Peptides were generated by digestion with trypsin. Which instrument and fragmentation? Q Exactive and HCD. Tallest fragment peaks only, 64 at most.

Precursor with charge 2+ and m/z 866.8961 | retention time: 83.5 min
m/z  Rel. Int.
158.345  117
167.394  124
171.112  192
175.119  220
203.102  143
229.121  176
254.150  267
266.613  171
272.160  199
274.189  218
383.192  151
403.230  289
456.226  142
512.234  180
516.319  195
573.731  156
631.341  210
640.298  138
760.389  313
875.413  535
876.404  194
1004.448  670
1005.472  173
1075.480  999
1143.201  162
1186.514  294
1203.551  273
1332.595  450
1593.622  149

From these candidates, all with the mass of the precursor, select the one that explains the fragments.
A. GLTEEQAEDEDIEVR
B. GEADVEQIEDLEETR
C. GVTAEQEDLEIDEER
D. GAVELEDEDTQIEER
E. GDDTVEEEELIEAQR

GLTEEQAEDEDIEVR, choice A.

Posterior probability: 99%
Interpreted peaks: b2 = 171.112, y1 = 175.119, b3-H2O = 254.150, b3 = 272.160, y2 = 274.189, b4-H2O = 383.192, y3 = 403.230, b5-H2O = 512.234, y4 = 516.319, y5 = 631.341, b6-H2O = 640.298, y6 = 760.389, y7 = 875.413, y8 = 1004.448, y9 = 1075.480, y10-NH3 = 1186.514, y10 = 1203.551, y11 = 1332.595